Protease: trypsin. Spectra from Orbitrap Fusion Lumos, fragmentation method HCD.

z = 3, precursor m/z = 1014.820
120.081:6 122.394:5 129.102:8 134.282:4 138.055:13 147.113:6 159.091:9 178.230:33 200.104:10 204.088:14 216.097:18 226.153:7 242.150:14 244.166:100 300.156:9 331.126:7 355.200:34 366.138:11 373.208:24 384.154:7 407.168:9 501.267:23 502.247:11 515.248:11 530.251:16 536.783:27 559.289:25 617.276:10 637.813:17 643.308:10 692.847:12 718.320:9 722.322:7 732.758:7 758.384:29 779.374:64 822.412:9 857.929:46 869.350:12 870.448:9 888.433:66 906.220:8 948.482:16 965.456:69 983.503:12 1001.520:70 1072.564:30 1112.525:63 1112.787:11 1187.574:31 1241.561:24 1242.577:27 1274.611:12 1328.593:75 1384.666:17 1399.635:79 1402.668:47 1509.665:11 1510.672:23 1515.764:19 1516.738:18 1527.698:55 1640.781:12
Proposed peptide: PMMGLSTGLIADSQIQASEFWGYWEPK, 0.50; alternatively MPMGLSTGLIADSQIQASEFWGYWEPK, 0.25
Precursor neutral mass: 3041.438 Da
Interpreted peaks (top candidate): 120.081 Imm-F, 129.102 y1-H2O+, 147.113 y1+, 159.091 Imm-W, 200.104 QA internal, 216.097 SQ internal, 242.150 QI internal, 244.166 y2+, 300.156 IAD internal, 331.126 DSQ internal, 355.200 y3-H2O+, 373.208 y3+, 530.251 b5+, 559.289 y4+, 617.276 b6+, 718.320 b7+, 779.374 y6+, 888.433 b9+, 965.456 y7+, 983.503 b10-H2O+, 1001.520 b10+, 1072.564 b11+, 1112.525 y8+, 1187.574 b12+, 1241.561 y9+, 1274.611 b13+, 1328.593 y10+, 1384.666 b14-H2O+, 1399.635 y11+, 1402.668 b14+, 1509.665 y12-H2O+, 1510.672 y12-NH3+, 1515.764 b15+, 1527.698 y12+, 1640.781 y13+